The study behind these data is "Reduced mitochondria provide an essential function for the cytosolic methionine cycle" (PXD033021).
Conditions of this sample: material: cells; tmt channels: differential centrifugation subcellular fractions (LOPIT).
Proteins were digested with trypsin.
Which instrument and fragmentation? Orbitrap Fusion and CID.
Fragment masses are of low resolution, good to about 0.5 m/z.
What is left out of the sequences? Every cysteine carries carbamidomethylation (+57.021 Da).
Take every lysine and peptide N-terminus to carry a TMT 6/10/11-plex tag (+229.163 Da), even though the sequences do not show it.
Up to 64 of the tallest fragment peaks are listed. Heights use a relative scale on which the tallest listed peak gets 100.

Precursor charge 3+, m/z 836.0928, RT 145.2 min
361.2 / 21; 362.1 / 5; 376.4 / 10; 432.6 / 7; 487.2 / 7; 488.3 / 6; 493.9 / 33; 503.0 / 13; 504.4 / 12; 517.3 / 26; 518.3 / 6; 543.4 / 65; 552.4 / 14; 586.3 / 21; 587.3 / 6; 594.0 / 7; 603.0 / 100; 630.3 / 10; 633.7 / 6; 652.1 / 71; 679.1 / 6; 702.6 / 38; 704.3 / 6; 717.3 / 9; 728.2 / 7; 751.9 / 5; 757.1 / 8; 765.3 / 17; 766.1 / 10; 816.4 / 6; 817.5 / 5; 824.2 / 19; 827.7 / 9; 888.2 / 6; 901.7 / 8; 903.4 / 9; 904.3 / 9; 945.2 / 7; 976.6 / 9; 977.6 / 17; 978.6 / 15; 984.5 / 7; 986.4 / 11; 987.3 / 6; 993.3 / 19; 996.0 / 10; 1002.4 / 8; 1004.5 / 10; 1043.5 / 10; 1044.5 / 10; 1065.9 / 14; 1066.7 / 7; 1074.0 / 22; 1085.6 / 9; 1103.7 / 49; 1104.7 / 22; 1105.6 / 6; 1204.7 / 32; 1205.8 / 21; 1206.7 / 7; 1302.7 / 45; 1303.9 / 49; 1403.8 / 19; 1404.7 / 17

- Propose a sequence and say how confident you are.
  DAAVMDATVTPGGSTSWLGVWR (0.99)

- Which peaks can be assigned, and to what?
  y2 (361.2), y2 13C (362.1), b3 (487.2), y8²⁺ or b8²⁺ (503.0), y4 (517.3), y4 13C (518.3), b9²⁺ (552.4), b4 (586.3), b4 13C (587.3), b10²⁺ or y11²⁺ (603.0), y5 (630.3), y12²⁺ (652.1), y13²⁺ (702.6), b5 (717.3), y6 (816.4), b7 or y7 (903.4), a8 (976.6), y8 or b8 (1004.5), b9-H2O (1085.6), b9 (1103.7), b9 13C (1104.7), b10 (1204.7), y12 (1302.7), y13 (1403.8), y13 13C (1404.7)